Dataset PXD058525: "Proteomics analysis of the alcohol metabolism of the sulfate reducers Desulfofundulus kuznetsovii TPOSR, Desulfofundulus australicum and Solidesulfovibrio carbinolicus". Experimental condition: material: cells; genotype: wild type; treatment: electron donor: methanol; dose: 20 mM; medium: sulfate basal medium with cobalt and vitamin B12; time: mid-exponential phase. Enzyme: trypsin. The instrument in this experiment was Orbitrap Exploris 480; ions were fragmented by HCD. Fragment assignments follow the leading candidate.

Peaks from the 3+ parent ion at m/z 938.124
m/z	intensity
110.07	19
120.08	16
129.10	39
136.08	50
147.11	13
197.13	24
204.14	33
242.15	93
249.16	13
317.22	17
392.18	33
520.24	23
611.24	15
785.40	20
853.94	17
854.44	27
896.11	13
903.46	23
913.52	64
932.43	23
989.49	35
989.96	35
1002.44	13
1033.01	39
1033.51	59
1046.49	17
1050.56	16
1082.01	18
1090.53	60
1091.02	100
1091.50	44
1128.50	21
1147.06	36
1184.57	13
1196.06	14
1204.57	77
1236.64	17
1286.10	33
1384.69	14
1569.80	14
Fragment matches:
ion	m/z
y1 +K	147.11
y2 +G	204.14
y3 +I	317.22
y9	913.52
y10 +H	1050.56
y12 +GE	1236.64
y14 +WF	1569.80
y14++	785.40
y15++ +H	853.94
y16++ +V	903.46
y18++ +GD	989.49
y19++ +S	1033.01
y20++ +D	1090.53
y21++ +I	1147.06
y22++ +D	1204.57
y23++ +Y	1286.10
b3 +GAL	242.15
b5 +YD	520.24
y1-H2O	129.10
y20-NH3++	1082.01
y22-NH3++	1196.06
b18-H2O++	989.96
prec-NH3+++	932.43
internal-LYD	392.18
imm(H)	110.07
imm(F)	120.08
imm(Y)	136.08
y15++ M+1	854.44
y19++ M+1	1033.51
Proposed peptide: GALYDIDSGDVHWFGEHPSNANLIGK
Match confidence: very strong, 99%
Other possibilities: none
Formula: C126H182N34O40 | Calculated mass: 2811.3253 Da | Backbone bonds with an ion: 15 of 25 | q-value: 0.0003 | From protein: Carbonic anhydrase (C3Y92_10155, A0A4P6I1C1) | Position in protein: 212-237 | Measured neutral mass: 2811.350 Da | Termini: one end was not made by the enzyme